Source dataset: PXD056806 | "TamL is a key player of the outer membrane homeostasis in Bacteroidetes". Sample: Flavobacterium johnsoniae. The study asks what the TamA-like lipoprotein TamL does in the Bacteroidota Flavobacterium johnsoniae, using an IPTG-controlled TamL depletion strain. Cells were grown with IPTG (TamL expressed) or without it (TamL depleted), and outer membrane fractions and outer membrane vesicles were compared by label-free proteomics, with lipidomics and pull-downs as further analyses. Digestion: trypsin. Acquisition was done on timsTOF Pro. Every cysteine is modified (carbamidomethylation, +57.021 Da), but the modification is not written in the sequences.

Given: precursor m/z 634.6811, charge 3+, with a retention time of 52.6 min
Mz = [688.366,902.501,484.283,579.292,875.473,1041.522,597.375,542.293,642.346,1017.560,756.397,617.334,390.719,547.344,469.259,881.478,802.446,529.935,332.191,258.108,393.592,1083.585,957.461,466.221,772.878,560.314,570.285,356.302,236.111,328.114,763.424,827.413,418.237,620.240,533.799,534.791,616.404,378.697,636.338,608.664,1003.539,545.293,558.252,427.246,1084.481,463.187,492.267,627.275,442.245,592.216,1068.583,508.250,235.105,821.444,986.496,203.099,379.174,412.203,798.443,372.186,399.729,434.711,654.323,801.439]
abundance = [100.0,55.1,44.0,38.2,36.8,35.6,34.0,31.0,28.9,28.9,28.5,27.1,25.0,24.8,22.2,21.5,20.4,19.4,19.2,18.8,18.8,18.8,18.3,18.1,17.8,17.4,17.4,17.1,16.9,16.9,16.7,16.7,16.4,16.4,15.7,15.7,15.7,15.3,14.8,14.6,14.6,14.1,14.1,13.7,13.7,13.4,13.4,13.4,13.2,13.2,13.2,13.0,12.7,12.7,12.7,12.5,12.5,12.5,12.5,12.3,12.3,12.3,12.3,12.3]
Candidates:
  VRDLLNSTTTLQEVNAK, 99%
PTMs: none | Molecular formula: C80H140N24O29 | Calculated monoisotopic mass: 1901.0218 Da | Share of listed intensity explained: 34% | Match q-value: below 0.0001 | Protein: Asparagine--tRNA ligase (asnS, A0A1M5TF72) | Position in protein: 6-22 | Observed mass: 1901.021 Da | Order not shown by the fragments: V1-L4, N6-S7, E13-V14, N15-K17
Interpreted peaks: 688.366 y6, 902.501 y8, 484.283 b4, 597.375 b5, 542.293 y5-H2O, 390.719 b7-H2O 2+, 881.478 b8-H2O, 332.191 y3, 1083.585 b10-H2O, 560.314 y5, 1003.539 y9, 492.267 b9-NH3 2+, 986.496 y9-NH3, 798.443 b7, 399.729 b7 2+, 801.439 y7